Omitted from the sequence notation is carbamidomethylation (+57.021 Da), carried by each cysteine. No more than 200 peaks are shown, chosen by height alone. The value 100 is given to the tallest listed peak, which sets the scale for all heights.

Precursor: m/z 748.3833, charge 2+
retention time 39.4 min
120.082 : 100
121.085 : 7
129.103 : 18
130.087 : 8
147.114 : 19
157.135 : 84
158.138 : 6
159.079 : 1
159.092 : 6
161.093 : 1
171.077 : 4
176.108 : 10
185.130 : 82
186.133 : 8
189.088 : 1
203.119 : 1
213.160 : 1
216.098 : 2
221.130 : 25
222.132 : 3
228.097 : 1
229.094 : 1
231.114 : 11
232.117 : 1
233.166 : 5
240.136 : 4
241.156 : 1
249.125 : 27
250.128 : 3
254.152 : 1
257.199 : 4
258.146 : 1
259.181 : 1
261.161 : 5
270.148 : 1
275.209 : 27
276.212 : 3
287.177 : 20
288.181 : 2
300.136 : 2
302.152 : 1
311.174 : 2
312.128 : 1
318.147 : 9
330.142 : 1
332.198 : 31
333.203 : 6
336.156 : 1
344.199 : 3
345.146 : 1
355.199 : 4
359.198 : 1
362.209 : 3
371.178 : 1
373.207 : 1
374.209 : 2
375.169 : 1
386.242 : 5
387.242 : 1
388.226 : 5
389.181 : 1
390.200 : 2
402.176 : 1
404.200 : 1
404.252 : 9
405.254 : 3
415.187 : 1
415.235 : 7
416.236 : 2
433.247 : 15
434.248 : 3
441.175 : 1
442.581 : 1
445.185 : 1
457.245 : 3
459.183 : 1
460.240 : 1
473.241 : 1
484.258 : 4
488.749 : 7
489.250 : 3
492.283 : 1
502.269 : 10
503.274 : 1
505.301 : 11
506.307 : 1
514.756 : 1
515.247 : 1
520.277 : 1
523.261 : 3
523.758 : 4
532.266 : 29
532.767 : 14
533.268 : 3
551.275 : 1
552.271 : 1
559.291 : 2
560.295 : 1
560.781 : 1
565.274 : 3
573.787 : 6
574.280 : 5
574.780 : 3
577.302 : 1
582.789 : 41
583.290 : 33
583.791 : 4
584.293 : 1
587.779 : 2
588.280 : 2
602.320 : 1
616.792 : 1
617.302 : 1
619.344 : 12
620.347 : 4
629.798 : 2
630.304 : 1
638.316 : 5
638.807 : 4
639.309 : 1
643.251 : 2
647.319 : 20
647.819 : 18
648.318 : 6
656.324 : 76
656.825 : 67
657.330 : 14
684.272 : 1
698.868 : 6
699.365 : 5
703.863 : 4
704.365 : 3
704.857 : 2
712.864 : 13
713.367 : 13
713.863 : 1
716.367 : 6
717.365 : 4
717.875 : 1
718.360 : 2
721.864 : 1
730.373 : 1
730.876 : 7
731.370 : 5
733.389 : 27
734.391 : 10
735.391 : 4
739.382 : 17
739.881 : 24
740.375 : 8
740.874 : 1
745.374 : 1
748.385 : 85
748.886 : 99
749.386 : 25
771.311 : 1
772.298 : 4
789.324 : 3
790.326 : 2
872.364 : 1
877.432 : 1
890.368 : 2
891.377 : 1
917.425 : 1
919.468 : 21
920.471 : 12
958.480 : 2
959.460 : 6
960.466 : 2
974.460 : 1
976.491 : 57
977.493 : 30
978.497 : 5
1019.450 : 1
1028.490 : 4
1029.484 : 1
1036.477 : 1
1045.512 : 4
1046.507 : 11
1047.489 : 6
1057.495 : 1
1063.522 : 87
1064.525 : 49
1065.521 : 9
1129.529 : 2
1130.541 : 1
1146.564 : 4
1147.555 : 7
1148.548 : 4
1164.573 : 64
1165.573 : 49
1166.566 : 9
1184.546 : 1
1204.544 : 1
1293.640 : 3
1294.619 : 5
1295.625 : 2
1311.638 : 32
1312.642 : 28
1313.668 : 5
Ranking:
1. ALFTSGWNNTEKK (confidence 99%)
PTMs: none
Formula: C67H102N18O21
Monoisotopic mass: 1494.7467 Da
Precursor mass error: +3.6 ppm
Intensity explained: 90%
Species: Homo sapiens
Measured neutral mass: 1494.752 Da
Order not shown by the fragments: none
Annotated peaks:
y1	147.114
y2	275.209
y3	404.252
y4	505.301
y5	619.344
y6	733.389
y7	919.468
y7^2	460.240
y8	976.491
y8^2	488.749
y9	1063.522
y9^2	532.266
y10	1164.573
y10^2	582.789
y11	1311.638
y11^2	656.324
y12^2	712.864
b2	185.130
b3	332.198
b4	433.247
b5	520.277
b6	577.302
b8	877.432
y1-H2O	129.103
y1-NH3	130.087
y2-H2O	257.199
y3-H2O	386.242
y5-NH3	602.320
y6-NH3	716.367
y8-H2O	958.480
y8-NH3	959.460
y9-H2O	1045.512
y9-H2O^2	523.261
y10-H2O	1146.564
y10-NH3	1147.555
y10-H2O^2	573.787
y10-NH3^2	574.280
y11-H2O	1293.640
y11-NH3	1294.619
y11-H2O^2	647.319
y12-H2O^2	703.863
b4-H2O	415.235
b5-H2O	502.269
b6-H2O	559.291
b7-H2O	745.374
b11-NH3	1204.544
a2	157.135
a4	405.254
a5	492.283
p-H2O^2	739.382
p^2	748.385
TS-CO internal	161.093
TS-H2O internal	171.077
TS internal	189.088
NT internal	216.098
FT-CO internal	221.130
NN internal	229.094
FT-H2O internal	231.114
LF-CO internal	233.166
EK-H2O internal	240.136
FT internal	249.125
EK internal	258.146
LF internal	261.161
FTS-H2O internal	318.147
NNT internal	330.142
FTS internal	336.156
LFT-H2O internal	344.199
LFT internal	362.209
SGWN internal	445.185
NNTE internal	459.183
NTEK internal	473.241
F immonium	120.082
W immonium	159.092
F immonium+i	121.085
a2+i	158.138
b2+i	186.133
FT-CO internal+i	222.132
FT-H2O internal+i	232.117
FT internal+i	250.128
y2+i	276.212
b3+i	333.203
y3-H2O+i	387.242
b4-H2O+i	416.236
b4+i	434.248
y8^2+i	489.250
b5-H2O+i	503.274
y4+i	506.307
y9^2+i	532.767
y9^2+2i	533.268
b6-H2O+i	560.295
y10-NH3^2+i	574.780
y10^2+i	583.290
y10^2+2i	583.791
y10^2+3i	584.293
y5+i	620.347
y11-H2O^2+i	647.819
y11-H2O^2+2i	648.318
y11^2+i	656.825
y11^2+2i	657.330
y12-H2O^2+i	704.365
y12^2+i	713.367
y12^2+2i	713.863
y6-NH3+i	717.365
y6+i	734.391
y6+2i	735.391
p-H2O^2+i	739.881
p^2+i	748.886
p^2+2i	749.386
y7+i	920.471
y8-NH3+i	960.466
y8+i	977.493
y8+2i	978.497
y9+i	1064.525
y9+2i	1065.521
y10+i	1165.573
y10+2i	1166.566
y11-NH3+i	1295.625
y11+i	1312.642

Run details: Material from Homo sapiens was analysed. Proteolytic enzyme: trypsin. Fragmented using HCD.